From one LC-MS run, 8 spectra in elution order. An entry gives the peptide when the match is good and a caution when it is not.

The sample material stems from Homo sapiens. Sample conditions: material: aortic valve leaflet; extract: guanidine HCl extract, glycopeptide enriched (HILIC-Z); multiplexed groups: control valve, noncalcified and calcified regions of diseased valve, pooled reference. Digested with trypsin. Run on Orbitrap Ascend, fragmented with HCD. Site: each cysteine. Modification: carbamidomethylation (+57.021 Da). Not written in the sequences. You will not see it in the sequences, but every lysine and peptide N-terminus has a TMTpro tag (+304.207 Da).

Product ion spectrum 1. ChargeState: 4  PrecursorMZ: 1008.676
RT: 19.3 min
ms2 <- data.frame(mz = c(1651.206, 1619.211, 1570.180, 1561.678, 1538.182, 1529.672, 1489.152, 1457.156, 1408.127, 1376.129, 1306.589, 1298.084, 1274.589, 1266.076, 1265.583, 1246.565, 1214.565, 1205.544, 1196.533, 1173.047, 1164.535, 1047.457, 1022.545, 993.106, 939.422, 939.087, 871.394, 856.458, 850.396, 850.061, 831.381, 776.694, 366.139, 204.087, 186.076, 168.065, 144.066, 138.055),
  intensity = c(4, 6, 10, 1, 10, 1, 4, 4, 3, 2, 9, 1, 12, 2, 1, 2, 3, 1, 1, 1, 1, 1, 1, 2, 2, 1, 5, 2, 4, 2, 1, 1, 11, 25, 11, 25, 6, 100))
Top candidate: no confident match
Measured neutral mass: 4030.675 Da

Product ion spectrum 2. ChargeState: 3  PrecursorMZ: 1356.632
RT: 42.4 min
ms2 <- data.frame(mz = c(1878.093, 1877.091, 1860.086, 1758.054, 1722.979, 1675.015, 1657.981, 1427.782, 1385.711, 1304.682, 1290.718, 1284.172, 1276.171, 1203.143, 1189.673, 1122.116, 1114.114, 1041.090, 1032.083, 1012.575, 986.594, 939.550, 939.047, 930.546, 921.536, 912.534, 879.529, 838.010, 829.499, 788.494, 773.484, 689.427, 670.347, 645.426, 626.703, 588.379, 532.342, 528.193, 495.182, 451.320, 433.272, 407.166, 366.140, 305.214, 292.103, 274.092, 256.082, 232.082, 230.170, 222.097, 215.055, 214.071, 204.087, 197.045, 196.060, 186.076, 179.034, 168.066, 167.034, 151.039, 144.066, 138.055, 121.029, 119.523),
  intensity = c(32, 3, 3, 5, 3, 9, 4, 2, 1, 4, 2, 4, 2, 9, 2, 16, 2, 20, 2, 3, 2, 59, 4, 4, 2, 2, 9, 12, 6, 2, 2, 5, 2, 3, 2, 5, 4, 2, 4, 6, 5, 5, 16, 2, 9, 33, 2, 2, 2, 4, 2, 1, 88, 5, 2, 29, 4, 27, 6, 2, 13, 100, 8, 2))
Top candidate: QVIQN(HexNAc5Hex4Fuc1NeuAc2)VTHK selected as M+1, probability 90%
Species: Homo sapiens
Measured neutral mass: 4066.874 Da (M+1 peak)
Identified fragments:
* 138.055 = oxonium HexNAc fragment
* 144.066 = oxonium HexNAc fragment
* 168.066 = oxonium HexNAc-2H2O
* 186.076 = oxonium HexNAc-H2O
* 204.087 = oxonium HexNAc
* 274.092 = oxonium NeuAc-H2O
* 292.103 = oxonium NeuAc
* 305.214 = tag ion
* 366.140 = oxonium HexHexNAc
* 433.272 = b1+
* 451.320 = y1+
* 528.193 = oxonium Hex2HexNAc
* 532.342 = b2+
* 588.379 = y2+
* 626.703 = Y1+++
* 645.426 = b3+
* 689.427 = y3+
* 773.484 = b4+
* 788.494 = y4+
* 838.010 = Y0++
* 939.550 = Y1++
* 986.594 = b6+
* 1041.090 = Y2++
* 1114.114 = Y2+Fuc++
* 1122.116 = Y3++
* 1203.143 = Y4++
* 1284.172 = Y5++
* 1675.015 = Y0+
* 1878.093 = Y1+

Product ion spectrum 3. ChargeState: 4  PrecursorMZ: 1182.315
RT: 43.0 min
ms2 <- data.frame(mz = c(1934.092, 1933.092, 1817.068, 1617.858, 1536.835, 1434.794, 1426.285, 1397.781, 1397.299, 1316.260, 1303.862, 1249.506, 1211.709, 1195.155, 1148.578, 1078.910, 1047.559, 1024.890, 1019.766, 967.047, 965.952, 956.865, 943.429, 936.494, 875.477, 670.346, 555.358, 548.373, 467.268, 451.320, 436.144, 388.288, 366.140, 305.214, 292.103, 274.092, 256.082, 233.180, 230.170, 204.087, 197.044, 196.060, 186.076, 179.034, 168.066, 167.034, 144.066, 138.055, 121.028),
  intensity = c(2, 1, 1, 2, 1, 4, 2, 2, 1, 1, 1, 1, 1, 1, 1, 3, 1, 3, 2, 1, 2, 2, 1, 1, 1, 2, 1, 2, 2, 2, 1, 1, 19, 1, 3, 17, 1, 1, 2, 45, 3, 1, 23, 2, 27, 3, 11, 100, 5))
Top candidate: no confident match
Measured neutral mass: 4725.231 Da

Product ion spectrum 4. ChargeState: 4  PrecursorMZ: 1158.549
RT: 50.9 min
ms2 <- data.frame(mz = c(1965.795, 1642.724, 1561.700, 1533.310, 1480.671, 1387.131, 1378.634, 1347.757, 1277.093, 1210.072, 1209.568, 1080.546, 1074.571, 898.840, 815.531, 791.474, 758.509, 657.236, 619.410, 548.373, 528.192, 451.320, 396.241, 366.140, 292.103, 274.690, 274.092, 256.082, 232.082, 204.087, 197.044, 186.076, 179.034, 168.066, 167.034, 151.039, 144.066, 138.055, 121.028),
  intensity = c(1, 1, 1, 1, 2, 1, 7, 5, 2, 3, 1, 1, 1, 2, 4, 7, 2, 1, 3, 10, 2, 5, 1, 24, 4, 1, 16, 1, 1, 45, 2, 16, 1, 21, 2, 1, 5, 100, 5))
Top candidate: not identified
Measured neutral mass: 4630.167 Da

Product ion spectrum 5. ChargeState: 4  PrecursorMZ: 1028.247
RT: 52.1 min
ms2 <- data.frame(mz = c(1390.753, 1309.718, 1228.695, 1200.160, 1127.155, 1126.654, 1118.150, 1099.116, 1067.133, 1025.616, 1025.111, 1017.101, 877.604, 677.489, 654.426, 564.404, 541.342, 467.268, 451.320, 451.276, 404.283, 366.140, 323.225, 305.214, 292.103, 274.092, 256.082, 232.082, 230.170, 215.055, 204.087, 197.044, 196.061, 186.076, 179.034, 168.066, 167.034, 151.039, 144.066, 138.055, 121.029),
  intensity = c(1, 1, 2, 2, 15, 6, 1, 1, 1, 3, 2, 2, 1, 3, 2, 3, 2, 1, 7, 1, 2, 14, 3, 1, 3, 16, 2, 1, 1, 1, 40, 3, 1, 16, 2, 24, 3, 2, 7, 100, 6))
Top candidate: VHINTTSDSILLK plus an N-glycan near 2061 Da; its composition is open, probability 90%
Measured neutral mass: 4108.959 Da
Identified fragments:
* 138.055 = oxonium HexNAc fragment
* 144.066 = oxonium HexNAc fragment
* 168.066 = oxonium HexNAc-2H2O
* 186.076 = oxonium HexNAc-H2O
* 204.087 = oxonium HexNAc
* 305.214 = tag ion
* 366.140 = oxonium HexHexNAc
* 404.283 = b1+
* 451.320 = y1+
* 541.342 = b2+
* 564.404 = y2+
* 654.426 = b3+
* 677.489 = y3+
* 877.604 = y5+
* 1025.111 = Y0++
* 1025.616 = Y0++ isotope
* 1126.654 = Y1++
* 1127.155 = Y1++ isotope

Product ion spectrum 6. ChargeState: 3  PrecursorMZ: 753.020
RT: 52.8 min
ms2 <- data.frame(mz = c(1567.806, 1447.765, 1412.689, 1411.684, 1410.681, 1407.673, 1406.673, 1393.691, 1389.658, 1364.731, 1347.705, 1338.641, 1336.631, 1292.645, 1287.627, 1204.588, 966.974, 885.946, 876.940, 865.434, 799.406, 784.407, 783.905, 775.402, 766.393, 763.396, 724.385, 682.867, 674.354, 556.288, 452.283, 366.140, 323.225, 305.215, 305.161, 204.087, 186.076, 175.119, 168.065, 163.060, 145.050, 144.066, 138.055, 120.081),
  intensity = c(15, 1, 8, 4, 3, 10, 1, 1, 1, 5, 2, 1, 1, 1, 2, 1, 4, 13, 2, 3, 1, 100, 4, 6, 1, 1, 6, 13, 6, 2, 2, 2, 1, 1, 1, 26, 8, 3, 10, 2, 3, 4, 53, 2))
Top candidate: FN(HexNAc2Hex3)GSVSFFR, probability 90%
Species: Homo sapiens
Measured neutral mass: 2256.038 Da
Identified fragments:
* 120.081 = imm F
* 138.055 = oxonium HexNAc fragment
* 144.066 = oxonium HexNAc fragment
* 168.065 = oxonium HexNAc-2H2O
* 175.119 = y1+
* 186.076 = oxonium HexNAc-H2O
* 204.087 = oxonium HexNAc
* 305.161 = y2-NH3+
* 305.215 = tag ion
* 366.140 = oxonium HexHexNAc
* 452.283 = b1+
* 556.288 = y4+
* 682.867 = Y0++
* 724.385 = y6-H2O+
* 784.407 = Y1++
* 799.406 = y7+
* 885.946 = Y2++
* 966.974 = Y3++
* 1364.731 = Y0+
* 1567.806 = Y1+

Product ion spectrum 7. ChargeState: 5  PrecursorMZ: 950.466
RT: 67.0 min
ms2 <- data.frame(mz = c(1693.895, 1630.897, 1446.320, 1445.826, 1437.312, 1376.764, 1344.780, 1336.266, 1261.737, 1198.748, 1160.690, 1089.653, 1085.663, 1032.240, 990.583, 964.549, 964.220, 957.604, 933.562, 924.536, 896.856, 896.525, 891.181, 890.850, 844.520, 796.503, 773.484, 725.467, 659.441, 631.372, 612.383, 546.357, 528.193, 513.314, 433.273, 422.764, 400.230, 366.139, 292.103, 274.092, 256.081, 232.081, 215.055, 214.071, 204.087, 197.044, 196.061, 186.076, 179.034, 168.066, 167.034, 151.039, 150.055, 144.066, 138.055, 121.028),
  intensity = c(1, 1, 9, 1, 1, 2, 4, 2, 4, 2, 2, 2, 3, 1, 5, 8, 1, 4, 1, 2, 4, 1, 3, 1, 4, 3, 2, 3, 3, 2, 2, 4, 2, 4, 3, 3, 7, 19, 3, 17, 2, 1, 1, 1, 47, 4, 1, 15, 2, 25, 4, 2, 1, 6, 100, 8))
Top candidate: QLINALQINNTAVGHALVLPAGR with an N-glycan of about 2061 Da, composition not settled, probability 90%
Measured neutral mass: 4747.294 Da
Identified fragments:
* 138.055 = oxonium HexNAc fragment
* 144.066 = oxonium HexNAc fragment
* 168.066 = oxonium HexNAc-2H2O
* 186.076 = oxonium HexNAc-H2O
* 204.087 = oxonium HexNAc
* 366.139 = oxonium HexHexNAc
* 400.230 = y4+
* 433.273 = b1+
* 513.314 = y5+
* 528.193 = oxonium Hex2HexNAc
* 546.357 = b2+
* 612.383 = y6+
* 631.372 = y13++
* 659.441 = b3+
* 725.467 = y7+
* 773.484 = b4+
* 796.503 = y8+
* 844.520 = b5+
* 896.525 = Y0+++
* 933.562 = y9+
* 957.604 = b6+
* 964.220 = Y1+++
* 990.583 = y10+
* 1085.663 = b7+
* 1089.653 = y11+
* 1160.690 = y12+
* 1198.748 = b8+
* 1261.737 = y13+
* 1445.826 = Y1++

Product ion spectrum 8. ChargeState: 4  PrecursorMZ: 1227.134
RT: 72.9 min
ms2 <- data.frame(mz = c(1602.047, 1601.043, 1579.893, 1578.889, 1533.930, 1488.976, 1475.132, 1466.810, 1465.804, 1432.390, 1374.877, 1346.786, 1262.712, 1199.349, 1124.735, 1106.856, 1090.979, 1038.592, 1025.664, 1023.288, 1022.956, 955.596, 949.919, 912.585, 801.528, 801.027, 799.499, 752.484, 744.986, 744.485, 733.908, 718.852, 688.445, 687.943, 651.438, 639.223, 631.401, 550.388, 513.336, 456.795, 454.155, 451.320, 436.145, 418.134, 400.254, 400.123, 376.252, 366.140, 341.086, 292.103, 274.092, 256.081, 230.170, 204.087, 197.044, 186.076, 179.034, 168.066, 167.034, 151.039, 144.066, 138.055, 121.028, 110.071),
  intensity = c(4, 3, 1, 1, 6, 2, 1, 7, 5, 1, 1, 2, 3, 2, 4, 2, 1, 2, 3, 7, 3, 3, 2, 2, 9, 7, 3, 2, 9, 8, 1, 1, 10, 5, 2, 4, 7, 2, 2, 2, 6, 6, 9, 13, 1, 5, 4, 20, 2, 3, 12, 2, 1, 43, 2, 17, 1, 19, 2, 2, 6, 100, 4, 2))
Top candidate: none found
Measured neutral mass: 4904.507 Da